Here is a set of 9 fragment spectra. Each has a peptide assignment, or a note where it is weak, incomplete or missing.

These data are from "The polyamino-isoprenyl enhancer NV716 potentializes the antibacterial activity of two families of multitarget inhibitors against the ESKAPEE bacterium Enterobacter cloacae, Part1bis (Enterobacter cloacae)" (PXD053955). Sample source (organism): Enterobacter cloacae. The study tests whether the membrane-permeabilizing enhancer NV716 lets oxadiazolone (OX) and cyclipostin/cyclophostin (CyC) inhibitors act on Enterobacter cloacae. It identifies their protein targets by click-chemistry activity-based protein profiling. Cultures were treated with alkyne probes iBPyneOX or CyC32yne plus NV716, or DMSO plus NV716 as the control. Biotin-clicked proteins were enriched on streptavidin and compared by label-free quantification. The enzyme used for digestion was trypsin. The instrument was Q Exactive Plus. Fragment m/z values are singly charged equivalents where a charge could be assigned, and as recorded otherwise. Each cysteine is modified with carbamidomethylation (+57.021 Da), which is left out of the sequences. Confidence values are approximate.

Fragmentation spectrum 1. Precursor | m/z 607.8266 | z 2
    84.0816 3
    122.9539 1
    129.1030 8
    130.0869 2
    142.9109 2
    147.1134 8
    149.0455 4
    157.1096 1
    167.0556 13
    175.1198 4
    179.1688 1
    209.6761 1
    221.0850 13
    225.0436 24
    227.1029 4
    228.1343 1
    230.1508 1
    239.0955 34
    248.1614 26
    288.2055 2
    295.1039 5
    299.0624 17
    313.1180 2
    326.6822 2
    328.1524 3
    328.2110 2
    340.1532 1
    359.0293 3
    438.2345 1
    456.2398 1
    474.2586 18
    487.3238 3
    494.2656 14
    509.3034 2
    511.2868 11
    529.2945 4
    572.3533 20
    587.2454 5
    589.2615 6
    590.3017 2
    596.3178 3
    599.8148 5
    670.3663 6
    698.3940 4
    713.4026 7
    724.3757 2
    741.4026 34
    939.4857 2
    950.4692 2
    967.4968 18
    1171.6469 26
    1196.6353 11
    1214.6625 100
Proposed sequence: RK[Carbamyl]PSSAAPETK 90%
Source protein: ATP-dependent RNA helicase SrmB (srmB, A0A7H8UE11)
Labelled peaks: y1 147.1134, y2 248.1614, y4 474.2586, b2 328.2110, b6 670.3663, b7 741.4026, b9 967.4968, y1-H2O 129.1030, y1-NH3 130.0869, y2-H2O 230.1508, b6-H2O 2+ 326.6822, b7-NH3 724.3757, b9-NH3 950.4692, int. PET 328.1524, immonium K-NH3 84.0816

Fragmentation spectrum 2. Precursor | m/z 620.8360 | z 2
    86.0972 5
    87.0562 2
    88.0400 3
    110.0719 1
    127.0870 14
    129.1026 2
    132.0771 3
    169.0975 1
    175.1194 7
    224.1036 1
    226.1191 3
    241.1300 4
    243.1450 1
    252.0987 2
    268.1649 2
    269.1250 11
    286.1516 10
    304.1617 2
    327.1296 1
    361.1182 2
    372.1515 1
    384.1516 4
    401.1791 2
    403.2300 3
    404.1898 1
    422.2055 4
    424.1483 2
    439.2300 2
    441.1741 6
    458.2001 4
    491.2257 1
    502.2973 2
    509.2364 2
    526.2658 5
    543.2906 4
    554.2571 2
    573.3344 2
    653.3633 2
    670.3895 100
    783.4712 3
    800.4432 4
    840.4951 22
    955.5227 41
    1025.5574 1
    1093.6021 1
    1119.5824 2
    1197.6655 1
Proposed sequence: NK[Carbamyl]DGIPAVVER 85%
Source protein: Large ribosomal subunit protein uL2 (rplB, A0AA42R262)
Labelled peaks: y1 175.1194, y2 304.1617, y3 403.2300, y4 502.2973, y5 573.3344, y6 670.3895, y7 783.4712, y8 840.4951, y9 955.5227, b2 286.1516, b3 401.1791, b4 458.2001, y6-NH3 653.3633, b2-NH3 269.1250, b3-NH3 384.1516, b4-NH3 441.1741, b5-NH3 554.2571, a1 87.0562, int. PA 169.0975, int. GIP 268.1649, immonium L/I 86.0972, immonium D 88.0400

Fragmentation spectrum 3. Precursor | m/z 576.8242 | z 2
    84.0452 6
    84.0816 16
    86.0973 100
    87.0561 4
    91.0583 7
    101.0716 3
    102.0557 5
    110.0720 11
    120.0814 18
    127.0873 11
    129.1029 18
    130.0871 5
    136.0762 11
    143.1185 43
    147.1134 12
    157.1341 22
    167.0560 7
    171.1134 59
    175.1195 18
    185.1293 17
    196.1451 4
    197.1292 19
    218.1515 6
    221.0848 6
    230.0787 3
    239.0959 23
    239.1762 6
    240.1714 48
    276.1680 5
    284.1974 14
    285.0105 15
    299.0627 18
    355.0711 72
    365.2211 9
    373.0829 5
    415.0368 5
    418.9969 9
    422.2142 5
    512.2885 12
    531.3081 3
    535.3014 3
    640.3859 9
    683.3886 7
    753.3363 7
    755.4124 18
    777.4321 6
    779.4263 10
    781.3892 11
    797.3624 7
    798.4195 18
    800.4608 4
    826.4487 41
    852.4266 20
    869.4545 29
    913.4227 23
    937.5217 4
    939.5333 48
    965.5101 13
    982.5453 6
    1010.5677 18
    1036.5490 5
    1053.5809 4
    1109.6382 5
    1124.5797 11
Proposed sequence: VALADK[Carbamyl]FFAK 90%
Source protein: Small ribosomal subunit protein uS14 (rpsN, A0A0M7J6J6)
Labelled peaks: y1 147.1134, y2 218.1515, y3 365.2211, y4 512.2885, y5 683.3886, y6 798.4195, y7 869.4545, y8 982.5453, y9 1053.5809, b2 171.1134, b3 284.1974, y1-H2O 129.1029, y1-NH3 130.0871, y6-NH3 781.3892, y7-NH3 852.4266, y8-NH3 965.5101, y9-NH3 1036.5490, a2 143.1185, immonium K-NH3 84.0816, immonium L/I 86.0973, immonium F 120.0814

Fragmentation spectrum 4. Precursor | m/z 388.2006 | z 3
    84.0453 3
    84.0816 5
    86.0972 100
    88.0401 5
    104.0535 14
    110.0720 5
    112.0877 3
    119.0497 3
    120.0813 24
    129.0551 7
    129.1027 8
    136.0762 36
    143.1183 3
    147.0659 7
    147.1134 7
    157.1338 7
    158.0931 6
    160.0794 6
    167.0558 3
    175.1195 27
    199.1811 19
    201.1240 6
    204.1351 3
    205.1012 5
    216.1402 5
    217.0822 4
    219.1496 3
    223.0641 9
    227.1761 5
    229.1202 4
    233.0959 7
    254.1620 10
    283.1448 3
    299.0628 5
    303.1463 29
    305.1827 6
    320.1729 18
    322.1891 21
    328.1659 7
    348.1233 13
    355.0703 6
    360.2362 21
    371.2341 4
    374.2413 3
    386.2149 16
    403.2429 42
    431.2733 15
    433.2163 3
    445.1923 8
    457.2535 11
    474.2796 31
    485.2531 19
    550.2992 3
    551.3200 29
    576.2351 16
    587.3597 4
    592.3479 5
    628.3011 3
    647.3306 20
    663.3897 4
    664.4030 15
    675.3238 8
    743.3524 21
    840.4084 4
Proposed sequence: MTDLDLAGK[Carbamyl]R 90%
Source protein: Phosphoglycerate kinase (pgk, A0A6S5JWX2)
Labelled peaks: y1 175.1195, y3 403.2429, y4 474.2796, y5 587.3597, b2 233.0959, b3 348.1233, b5 576.2351, y1-NH3 158.0931, y3-NH3 386.2149, y4-NH3 457.2535, a2 205.1012, int. TDLD 445.1923, immonium L/I 86.0972, immonium D 88.0401, immonium M 104.0535, immonium R-NH3 112.0877

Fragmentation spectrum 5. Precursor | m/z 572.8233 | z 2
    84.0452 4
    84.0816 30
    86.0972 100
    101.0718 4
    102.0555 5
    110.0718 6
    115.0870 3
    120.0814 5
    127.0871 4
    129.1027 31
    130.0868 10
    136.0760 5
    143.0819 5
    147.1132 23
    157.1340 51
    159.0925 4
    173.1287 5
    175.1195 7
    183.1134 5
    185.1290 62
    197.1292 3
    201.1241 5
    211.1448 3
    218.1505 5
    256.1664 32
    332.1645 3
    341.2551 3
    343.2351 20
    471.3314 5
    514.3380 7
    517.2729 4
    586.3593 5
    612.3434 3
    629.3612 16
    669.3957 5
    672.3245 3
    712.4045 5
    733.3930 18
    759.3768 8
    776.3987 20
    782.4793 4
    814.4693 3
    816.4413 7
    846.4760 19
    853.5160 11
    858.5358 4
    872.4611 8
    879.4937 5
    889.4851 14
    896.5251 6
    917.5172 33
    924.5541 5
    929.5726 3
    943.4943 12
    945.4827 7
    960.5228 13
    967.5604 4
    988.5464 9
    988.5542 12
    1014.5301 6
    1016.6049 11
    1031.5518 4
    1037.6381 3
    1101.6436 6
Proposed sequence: IAALM[Oxidation]DK[Carbamyl]PVK 90%
Labelled peaks: y1 147.1132, y3 343.2351, y4 514.3380, y5 629.3612, y6 776.3987, y7 889.4851, y8 960.5228, y9 1031.5518, b2 185.1290, b3 256.1664, y1-H2O 129.1027, y1-NH3 130.0868, y6-CH4SO 712.4045, y6-NH3 759.3768, y7-NH3 872.4611, y8-CH4SO 896.5251, y8-NH3 943.4943, y9-CH4SO 967.5604, y9-NH3 1014.5301, a2 157.1340, int. AA-CO 115.0870, int. AA 143.0819, int. PV 197.1292, int. ALM[Oxidation] 332.1645, immonium K-NH3 84.0816, immonium L/I 86.0972

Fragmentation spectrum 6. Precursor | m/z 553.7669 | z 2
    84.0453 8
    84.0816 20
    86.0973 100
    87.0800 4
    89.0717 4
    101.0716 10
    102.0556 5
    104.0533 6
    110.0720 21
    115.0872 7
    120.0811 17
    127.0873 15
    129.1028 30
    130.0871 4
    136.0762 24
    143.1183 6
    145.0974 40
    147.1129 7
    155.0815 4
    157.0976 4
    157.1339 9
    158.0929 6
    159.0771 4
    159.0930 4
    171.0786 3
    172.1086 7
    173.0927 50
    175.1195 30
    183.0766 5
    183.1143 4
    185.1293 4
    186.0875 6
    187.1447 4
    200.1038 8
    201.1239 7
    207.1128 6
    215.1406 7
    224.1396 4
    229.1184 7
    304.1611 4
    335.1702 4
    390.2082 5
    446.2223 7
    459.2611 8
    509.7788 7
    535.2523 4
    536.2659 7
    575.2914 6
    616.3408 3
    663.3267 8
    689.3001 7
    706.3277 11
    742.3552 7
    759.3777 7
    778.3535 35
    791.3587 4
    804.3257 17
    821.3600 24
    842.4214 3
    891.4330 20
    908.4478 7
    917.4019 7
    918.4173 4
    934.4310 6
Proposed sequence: TAIDMDK[Carbamyl]NR 90%
Source protein: Chromosome partition protein MukF (mukF, A0A6S5JVX3)
Labelled peaks: y1 175.1195, y4 575.2914, y5 706.3277, y6 821.3600, b2 173.0927, y1-NH3 158.0929, y5-NH3 689.3001, y6-NH3 804.3257, b2-H2O 155.0815, a2 145.0974, int. AI-CO 157.1339, int. AI 185.1293, int. ID-CO 201.1239, int. ID 229.1184, immonium L/I 86.0973, immonium M 104.0533

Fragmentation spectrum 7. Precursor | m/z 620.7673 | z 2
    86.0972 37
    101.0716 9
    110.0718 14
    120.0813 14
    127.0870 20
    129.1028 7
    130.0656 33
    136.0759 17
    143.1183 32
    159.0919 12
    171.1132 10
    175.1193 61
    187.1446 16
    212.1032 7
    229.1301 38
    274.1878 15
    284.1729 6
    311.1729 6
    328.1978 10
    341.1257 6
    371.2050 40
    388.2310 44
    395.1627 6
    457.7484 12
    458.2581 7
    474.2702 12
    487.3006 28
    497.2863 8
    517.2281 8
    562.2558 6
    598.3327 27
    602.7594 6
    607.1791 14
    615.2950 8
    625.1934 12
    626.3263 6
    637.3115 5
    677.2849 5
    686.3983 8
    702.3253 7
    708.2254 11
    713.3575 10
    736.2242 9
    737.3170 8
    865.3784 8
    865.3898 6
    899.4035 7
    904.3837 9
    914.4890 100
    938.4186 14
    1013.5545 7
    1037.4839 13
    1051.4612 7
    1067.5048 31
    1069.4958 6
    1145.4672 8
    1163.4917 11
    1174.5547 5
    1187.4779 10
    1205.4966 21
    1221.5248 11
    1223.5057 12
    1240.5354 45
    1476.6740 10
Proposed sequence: GDWQNEVNVR plus an aluminium ion in place of three protons (+23.958 Da), site not determined 90%
Labelled peaks: y1 175.1193, y2 274.1878, y3 388.2310, y4 487.3006, b5 625.1934, y3-NH3 371.2050, y5-H2O 598.3327, y6-NH3 713.3575, b5-H2O 607.1791, b6-H2O 736.2242, precursor 1240.5354, immonium Q 101.0716, immonium W 159.0919

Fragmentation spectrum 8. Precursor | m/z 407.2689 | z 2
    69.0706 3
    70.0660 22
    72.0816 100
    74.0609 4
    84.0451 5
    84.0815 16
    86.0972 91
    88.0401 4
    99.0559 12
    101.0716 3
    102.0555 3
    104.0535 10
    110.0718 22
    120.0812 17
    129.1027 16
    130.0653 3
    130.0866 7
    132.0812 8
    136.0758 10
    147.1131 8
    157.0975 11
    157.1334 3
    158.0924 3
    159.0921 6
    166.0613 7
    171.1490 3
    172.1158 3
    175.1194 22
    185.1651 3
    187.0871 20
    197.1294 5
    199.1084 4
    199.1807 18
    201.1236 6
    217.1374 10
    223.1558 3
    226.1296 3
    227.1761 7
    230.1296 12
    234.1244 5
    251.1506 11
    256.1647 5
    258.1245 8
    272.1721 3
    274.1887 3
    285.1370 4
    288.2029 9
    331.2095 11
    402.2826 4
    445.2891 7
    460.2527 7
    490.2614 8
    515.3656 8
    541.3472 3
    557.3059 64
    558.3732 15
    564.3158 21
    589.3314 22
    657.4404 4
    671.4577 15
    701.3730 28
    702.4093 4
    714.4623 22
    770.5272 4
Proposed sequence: VGVLK[Carbamyl]VR 75%
Labelled peaks: y1 175.1194, y2 274.1887, y3 445.2891, y4 558.3732, y5 657.4404, y6 714.4623, b2 157.0975, b3 256.1647, y1-NH3 158.0924, y4-NH3 541.3472, a2 129.1027, immonium V 72.0816, immonium L/I 86.0972

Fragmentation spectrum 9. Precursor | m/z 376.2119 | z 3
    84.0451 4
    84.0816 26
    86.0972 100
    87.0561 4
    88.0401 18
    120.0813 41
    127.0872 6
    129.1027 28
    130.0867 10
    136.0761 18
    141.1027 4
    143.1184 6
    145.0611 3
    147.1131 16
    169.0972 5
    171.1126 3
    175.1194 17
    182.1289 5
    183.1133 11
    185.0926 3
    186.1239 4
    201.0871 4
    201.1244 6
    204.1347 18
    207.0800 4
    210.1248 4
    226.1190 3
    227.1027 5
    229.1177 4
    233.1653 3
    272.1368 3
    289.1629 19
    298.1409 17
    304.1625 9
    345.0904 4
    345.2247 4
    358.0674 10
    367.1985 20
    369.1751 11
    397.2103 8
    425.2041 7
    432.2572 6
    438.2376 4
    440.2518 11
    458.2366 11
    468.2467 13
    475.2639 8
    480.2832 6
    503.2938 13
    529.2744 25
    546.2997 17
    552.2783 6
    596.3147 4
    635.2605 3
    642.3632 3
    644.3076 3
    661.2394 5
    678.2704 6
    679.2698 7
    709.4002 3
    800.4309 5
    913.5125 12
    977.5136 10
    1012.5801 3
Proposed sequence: APEAVIAK[Carbamyl]ER 90%
Labelled peaks: y1 175.1194, y2 304.1625, y3 475.2639, y4 546.2997, b2 169.0972, b3 298.1409, b4 369.1751, b5 468.2467, y3-NH3 458.2366, y4-NH3 529.2744, y5-NH3 642.3632, a2 141.1027, a5 440.2518, int. PEAV 397.2103, immonium E-H2O 84.0451, immonium L/I 86.0972